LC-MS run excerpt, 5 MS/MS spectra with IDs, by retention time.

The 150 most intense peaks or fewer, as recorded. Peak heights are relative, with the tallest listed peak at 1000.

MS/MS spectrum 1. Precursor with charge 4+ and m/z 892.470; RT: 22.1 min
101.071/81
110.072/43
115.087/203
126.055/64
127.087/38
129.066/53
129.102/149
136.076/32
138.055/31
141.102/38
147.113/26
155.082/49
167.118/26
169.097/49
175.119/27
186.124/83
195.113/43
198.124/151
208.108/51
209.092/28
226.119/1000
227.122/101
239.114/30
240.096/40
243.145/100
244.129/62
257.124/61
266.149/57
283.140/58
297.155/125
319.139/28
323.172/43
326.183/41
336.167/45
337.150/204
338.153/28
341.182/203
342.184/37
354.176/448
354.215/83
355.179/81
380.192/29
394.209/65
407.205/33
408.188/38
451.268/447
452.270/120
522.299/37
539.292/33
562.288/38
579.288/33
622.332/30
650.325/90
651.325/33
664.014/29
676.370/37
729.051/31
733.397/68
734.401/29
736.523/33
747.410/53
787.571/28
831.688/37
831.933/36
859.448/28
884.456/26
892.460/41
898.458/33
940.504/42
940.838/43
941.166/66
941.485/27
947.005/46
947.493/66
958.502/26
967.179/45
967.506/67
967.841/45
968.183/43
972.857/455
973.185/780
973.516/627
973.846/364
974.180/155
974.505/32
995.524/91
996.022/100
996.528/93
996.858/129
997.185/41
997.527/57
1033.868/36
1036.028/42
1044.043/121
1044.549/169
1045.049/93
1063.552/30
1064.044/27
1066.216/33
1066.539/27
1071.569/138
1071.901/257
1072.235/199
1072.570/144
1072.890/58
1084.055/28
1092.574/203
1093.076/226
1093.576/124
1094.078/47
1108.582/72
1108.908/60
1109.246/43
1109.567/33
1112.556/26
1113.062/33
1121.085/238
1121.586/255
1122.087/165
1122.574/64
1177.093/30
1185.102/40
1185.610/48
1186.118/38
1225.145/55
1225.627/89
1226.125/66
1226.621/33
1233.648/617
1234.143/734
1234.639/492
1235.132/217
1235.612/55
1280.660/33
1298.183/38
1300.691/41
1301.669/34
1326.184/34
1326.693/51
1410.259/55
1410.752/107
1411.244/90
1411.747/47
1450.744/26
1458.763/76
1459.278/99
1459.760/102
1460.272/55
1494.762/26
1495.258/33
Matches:
  PQQPQAPPAGKPQGPPPPPQGGRPPRPAQGQQPPQ isolated at M+1 (0.90)
Theoretical neutral mass: 3564.8451 Da
Protein: Basic salivary proline-rich protein 4 (PRB4, P10163)
Ions assigned:
- 101.071: Q immonium
- 127.087: int GP-CO
- 129.066: y1-H2O
- 141.102: int AP-CO
- 155.082: int GP
- 167.118: int PP-CO
- 169.097: int AP
- 186.124: int GK
- 195.113: int PP
- 198.124: a2
- 208.108: b2-H2O
- 209.092: b2-NH3
- 226.119: b2
- 227.122: b2 isotope
- 244.129: y2
- 257.124: int QQ
- 266.149: int APP
- 283.140: int PQG
- 297.155: int PQA
- 323.172: y3-H2O
- 326.183: a3
- 336.167: b3-H2O
- 337.150: b3-NH3
- 338.153: b3-NH3 isotope
- 341.182: y3
- 342.184: y3 isotope
- 354.176: b3
- 354.215: int KPQ
- 355.179: b3 isotope
- 380.192: int PQGP
- 394.209: int PQAP
- 451.268: int PPAGK
- 452.270: int PPAGK isotope
- 579.288: b5
- 622.332: a6
- 650.325: b6
- 651.325: b6 isotope
- 664.014: y19+++
- 884.456: y26+++
- 898.458: y17++
- 940.504: y28+++
- 940.838: y28+++ isotope
- 941.166: y28+++ 2nd isotope
- 947.005: y18++
- 972.857: y29+++
- 973.185: y29+++ isotope
- 973.516: y29+++ 2nd isotope
- 973.846: y29+++ 3rd isotope
- 995.524: y19++
- 996.022: y19++ isotope
- 996.528: y19++ 2nd isotope
- 1044.043: y20++
- 1044.549: y20++ isotope
- 1045.049: y20++ 2nd isotope
- 1071.569: y32+++
- 1071.901: y32+++ isotope
- 1072.235: y32+++ 2nd isotope
- 1072.570: y32+++ 3rd isotope
- 1084.055: y21-NH3++
- 1092.574: y21++
- 1093.076: y21++ isotope
- 1093.576: y21++ 2nd isotope
- 1094.078: y21++ 3rd isotope
- 1112.556: y22-NH3++
- 1113.062: y22-NH3++ isotope
- 1121.085: y22++
- 1121.586: y22++ isotope
- 1122.087: y22++ 2nd isotope
- 1185.102: y23++
- 1185.610: y23++ isotope
- 1186.118: y23++ 2nd isotope
- 1225.145: y24-NH3++
- 1233.648: y24++
- 1234.143: y24++ isotope
- 1234.639: y24++ 2nd isotope
- 1235.132: y24++ 3rd isotope
- 1300.691: y12
- 1326.184: y26++
- 1326.693: y26++ isotope
- 1410.259: y28++
- 1410.752: y28++ isotope
- 1411.244: y28++ 2nd isotope
- 1411.747: y28++ 3rd isotope
- 1458.763: y29++

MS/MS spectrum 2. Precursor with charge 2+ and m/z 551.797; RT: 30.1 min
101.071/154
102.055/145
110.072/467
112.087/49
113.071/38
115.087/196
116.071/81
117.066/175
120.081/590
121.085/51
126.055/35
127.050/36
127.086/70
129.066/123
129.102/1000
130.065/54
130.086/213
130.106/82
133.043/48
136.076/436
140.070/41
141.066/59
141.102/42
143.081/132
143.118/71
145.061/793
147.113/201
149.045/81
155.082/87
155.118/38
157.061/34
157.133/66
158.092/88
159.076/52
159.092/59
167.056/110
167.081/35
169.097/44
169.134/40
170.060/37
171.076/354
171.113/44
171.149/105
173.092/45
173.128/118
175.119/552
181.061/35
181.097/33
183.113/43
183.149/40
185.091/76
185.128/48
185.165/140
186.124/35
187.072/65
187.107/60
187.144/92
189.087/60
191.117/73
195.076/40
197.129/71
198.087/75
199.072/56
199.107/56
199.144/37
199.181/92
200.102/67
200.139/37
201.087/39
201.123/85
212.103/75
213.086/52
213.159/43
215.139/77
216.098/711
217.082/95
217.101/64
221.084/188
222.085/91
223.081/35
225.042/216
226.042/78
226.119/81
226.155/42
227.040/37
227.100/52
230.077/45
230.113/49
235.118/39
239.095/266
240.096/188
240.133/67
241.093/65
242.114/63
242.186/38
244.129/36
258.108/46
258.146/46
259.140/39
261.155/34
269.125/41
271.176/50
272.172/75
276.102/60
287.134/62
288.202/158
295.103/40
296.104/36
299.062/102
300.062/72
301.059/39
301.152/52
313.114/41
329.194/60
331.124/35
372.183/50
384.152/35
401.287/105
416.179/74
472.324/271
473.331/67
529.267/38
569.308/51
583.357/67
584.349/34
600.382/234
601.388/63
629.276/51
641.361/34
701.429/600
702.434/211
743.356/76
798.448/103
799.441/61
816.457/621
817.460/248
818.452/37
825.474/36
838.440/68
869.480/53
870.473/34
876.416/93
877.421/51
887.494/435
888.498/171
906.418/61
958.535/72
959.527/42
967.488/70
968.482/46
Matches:
  SGAADTQALLR (0.99)
Theoretical neutral mass: 1101.5778 Da
Protein: T-cell surface glycoprotein CD3 delta chain (CD3D, P04234)
Ions assigned:
- 101.071: Q immonium
- 112.087: R-NH3 immonium
- 117.066: a2
- 127.050: b2-H2O
- 145.061: b2
- 158.092: y1-NH3
- 175.119: y1
- 198.087: b3-H2O
- 200.102: int GAA
- 216.098: b3
- 217.101: b3 isotope
- 258.108: int AAD
- 259.140: a4
- 269.125: b4-H2O
- 271.176: y2-NH3
- 287.134: b4
- 288.202: y2
- 301.152: int TQA
- 384.152: b5-H2O
- 401.287: y3
- 416.179: int ADTQ
- 472.324: y4
- 473.331: y4 isotope
- 583.357: y5-NH3
- 600.382: y5
- 601.388: y5 isotope
- 701.429: y6
- 702.434: y6 isotope
- 798.448: y7-H2O
- 816.457: y7
- 817.460: y7 isotope
- 869.480: y8-H2O
- 870.473: y8-NH3
- 887.494: y8
- 888.498: y8 isotope
- 958.535: y9

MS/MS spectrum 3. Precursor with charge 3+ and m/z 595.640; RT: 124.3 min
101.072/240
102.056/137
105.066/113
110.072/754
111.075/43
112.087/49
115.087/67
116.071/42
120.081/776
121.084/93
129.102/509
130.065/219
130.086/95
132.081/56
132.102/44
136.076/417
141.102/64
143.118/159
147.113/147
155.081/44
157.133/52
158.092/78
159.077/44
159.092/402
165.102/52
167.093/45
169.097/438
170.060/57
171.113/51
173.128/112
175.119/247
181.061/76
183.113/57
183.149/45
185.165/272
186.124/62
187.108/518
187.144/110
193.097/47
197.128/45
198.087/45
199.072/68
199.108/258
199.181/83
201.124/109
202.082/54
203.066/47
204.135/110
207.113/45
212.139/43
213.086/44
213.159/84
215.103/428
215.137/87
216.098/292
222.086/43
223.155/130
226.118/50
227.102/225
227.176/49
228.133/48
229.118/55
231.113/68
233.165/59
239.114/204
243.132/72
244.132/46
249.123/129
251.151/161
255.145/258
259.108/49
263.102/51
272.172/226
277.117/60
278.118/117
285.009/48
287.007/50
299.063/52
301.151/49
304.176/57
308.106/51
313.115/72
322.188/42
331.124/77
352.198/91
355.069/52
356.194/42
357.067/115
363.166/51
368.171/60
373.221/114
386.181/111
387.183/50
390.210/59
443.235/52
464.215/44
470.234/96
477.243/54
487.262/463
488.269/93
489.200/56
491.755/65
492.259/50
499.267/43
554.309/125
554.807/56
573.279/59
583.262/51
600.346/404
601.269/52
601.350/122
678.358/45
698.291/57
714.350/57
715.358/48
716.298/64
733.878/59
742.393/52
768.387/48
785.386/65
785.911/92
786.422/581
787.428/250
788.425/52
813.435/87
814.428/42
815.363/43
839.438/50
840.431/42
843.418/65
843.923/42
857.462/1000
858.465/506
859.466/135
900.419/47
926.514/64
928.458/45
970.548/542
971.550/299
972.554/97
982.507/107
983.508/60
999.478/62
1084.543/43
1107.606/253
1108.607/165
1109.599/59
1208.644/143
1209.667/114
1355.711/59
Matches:
  VDSQFTHLAWINTPR (0.99)
Theoretical neutral mass: 1783.9006 Da
Ions assigned:
- 101.072: Q immonium
- 110.072: H immonium
- 111.075: H immonium isotope
- 112.087: R-NH3 immonium
- 120.081: F immonium
- 121.084: F immonium isotope
- 158.092: y1-NH3
- 159.092: W immonium
- 171.113: int TP-CO
- 175.119: y1
- 187.108: a2
- 198.087: int SQ-H2O
- 199.108: int TP
- 203.066: int DS
- 215.103: b2
- 216.098: int SQ
- 223.155: int HL-CO
- 228.133: int IN
- 231.113: int FT-H2O
- 239.114: int TH
- 244.132: y4++
- 249.123: int FT
- 251.151: int HL
- 255.145: y2-NH3
- 272.172: y2
- 313.115: int DSQ-H2O
- 322.188: int HLA
- 331.124: int DSQ
- 352.198: int THL
- 356.194: y3-NH3
- 363.166: int SQF
- 368.171: int FTH-H2O
- 373.221: y3
- 386.181: int FTH
- 387.183: int FTH isotope
- 464.215: int SQFT
- 470.234: y4-NH3
- 487.262: y4
- 488.269: y4 isotope
- 499.267: int FTHL
- 554.309: y9++
- 554.807: y9++ isotope
- 600.346: y5
- 601.350: y5 isotope
- 678.358: y11++
- 733.878: y12-NH3++
- 742.393: y12++
- 785.911: y13++
- 786.422: y6
- 787.428: y6 isotope
- 788.425: y6 2nd isotope
- 815.363: b7
- 840.431: y7-NH3
- 843.418: y14++
- 843.923: y14++ isotope
- 857.462: y7
- 858.465: y7 isotope
- 859.466: y7 2nd isotope
- 928.458: b8
- 970.548: y8
- 971.550: y8 isotope
- 972.554: y8 2nd isotope
- 999.478: b9
- 1107.606: y9
- 1108.607: y9 isotope
- 1208.644: y10
- 1355.711: y11

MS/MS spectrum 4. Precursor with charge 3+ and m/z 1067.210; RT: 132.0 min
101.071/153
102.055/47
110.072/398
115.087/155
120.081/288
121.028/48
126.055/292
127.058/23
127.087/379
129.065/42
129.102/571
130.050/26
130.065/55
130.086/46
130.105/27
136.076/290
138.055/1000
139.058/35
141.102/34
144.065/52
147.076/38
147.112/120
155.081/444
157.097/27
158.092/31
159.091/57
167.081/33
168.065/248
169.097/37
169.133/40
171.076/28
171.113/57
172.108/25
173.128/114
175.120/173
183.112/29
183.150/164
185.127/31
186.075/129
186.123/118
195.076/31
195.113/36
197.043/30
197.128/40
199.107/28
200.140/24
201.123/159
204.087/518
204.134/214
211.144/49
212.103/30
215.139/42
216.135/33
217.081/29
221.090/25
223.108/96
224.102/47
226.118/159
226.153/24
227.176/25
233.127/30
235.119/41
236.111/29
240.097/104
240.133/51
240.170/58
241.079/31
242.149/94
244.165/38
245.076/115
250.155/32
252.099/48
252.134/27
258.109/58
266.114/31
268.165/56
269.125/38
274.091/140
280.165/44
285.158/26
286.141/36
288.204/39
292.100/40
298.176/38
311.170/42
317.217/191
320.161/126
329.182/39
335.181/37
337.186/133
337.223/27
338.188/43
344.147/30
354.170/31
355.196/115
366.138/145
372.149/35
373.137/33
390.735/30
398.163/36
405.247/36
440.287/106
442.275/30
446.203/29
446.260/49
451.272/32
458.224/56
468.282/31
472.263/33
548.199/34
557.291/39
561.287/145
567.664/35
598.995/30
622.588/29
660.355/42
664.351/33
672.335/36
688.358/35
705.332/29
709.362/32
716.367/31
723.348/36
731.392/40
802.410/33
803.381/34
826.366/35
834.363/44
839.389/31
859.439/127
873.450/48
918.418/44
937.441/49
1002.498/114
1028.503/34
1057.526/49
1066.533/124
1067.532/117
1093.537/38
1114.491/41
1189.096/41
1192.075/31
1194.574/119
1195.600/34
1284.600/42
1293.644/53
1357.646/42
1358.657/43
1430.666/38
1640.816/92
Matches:
  GPLSLQEVDEQPQHPLHVTYAGAAVDELGK isolated at M+1 (0.85)
  something unlisted (0.15)
Theoretical neutral mass: 3197.5993 Da
Protein: Phosphatidylethanolamine-binding protein 1 (PEBP1, P30086)
Ions assigned:
- 101.071: Q immonium
- 102.055: E immonium
- 110.072: H immonium
- 127.087: a2
- 129.102: y1-H2O
- 130.086: y1-NH3
- 136.076: Y immonium
- 147.112: y1
- 155.081: b2
- 186.123: y2-H2O
- 204.134: y2
- 240.170: a3
- 242.149: int AAV
- 250.155: b3-H2O
- 268.165: b3
- 280.165: int PLS-H2O
- 286.141: int AVD
- 298.176: int PLS
- 311.170: int SLQ-H2O
- 317.217: y3
- 329.182: int SLQ
- 337.186: b4-H2O
- 338.188: b4-H2O isotope
- 344.147: int EVD
- 355.196: b4
- 373.137: int DEQ
- 440.287: a5
- 446.260: y4
- 458.224: int SLQE
- 468.282: b5
- 561.287: y5
- 660.355: y6
- 731.392: y7
- 1057.526: y20-NH3++
- 1357.646: y25-NH3++

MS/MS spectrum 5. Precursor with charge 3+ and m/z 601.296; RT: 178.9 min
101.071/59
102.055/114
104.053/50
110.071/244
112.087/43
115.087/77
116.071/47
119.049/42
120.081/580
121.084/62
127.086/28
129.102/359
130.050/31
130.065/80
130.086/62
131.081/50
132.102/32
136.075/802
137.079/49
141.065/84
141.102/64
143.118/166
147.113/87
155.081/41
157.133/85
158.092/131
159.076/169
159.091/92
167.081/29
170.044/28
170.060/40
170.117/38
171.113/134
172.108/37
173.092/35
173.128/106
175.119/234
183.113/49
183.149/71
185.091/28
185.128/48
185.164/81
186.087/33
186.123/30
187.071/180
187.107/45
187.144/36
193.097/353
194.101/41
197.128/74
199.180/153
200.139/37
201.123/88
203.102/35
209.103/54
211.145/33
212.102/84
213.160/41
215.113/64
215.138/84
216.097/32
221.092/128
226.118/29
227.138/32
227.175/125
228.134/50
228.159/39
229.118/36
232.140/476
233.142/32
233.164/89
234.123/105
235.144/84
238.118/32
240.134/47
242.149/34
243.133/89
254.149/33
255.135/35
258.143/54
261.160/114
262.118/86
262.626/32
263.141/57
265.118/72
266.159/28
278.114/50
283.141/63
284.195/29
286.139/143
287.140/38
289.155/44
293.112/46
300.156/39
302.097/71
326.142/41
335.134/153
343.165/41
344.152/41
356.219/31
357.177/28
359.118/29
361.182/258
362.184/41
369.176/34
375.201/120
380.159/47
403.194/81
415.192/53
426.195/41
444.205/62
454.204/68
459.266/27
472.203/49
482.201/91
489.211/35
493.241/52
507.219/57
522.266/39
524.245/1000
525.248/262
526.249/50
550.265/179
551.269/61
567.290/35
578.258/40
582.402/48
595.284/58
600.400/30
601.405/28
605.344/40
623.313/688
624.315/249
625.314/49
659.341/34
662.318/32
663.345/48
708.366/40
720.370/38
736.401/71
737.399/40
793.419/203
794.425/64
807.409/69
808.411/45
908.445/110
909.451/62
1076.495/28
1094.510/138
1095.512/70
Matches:
  GYNFLIGEDGLVYEGR (0.99)
Theoretical neutral mass: 1800.8683 Da
Protein: Peptidoglycan recognition protein 1 (PGLYRP1, O75594)
Ions assigned:
- 102.055: E immonium
- 112.087: R-NH3 immonium
- 120.081: F immonium
- 121.084: F immonium isotope
- 136.075: Y immonium
- 137.079: Y immonium isotope
- 143.118: int IG-CO
- 158.092: y1-NH3
- 159.076: int GE-CO
- 171.113: int IG
- 175.119: y1
- 185.164: int LV-CO
- 187.071: int GE
- 193.097: a2
- 194.101: a2 isotope
- 199.180: int LI-CO
- 213.160: int LV
- 215.113: y2-NH3
- 221.092: b2
- 227.175: int LI
- 232.140: y2
- 233.142: y2 isotope
- 233.164: int FL-CO
- 234.123: int NF-CO
- 261.160: int FL
- 262.118: int NF
- 262.626: y4++
- 265.118: int YE-CO
- 278.114: int YN
- 284.195: int LIG
- 286.139: int DGL
- 287.140: int DGL isotope
- 293.112: int YE
- 300.156: int IGE
- 302.097: int GED
- 335.134: b3
- 344.152: y3-NH3
- 359.118: int GEDG
- 361.182: y3
- 362.184: y3 isotope
- 375.201: int NFL
- 454.204: a4
- 482.201: b4
- 507.219: y4-NH3
- 524.245: y4
- 525.248: y4 isotope
- 526.249: y4 2nd isotope
- 567.290: a5
- 578.258: b5-NH3
- 595.284: b5
- 623.313: y5
- 624.315: y5 isotope
- 625.314: y5 2nd isotope
- 708.366: b6
- 736.401: y6
- 737.399: y6 isotope
- 793.419: y7
- 794.425: y7 isotope
- 908.445: y8
- 909.451: y8 isotope
- 1076.495: y10-H2O
- 1094.510: y10
- 1095.512: y10 isotope

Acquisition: The specimen is from Homo sapiens. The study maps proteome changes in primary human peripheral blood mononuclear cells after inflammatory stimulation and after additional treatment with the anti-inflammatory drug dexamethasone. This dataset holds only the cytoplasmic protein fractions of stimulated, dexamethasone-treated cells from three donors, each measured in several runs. Fragmentation technique: HCD.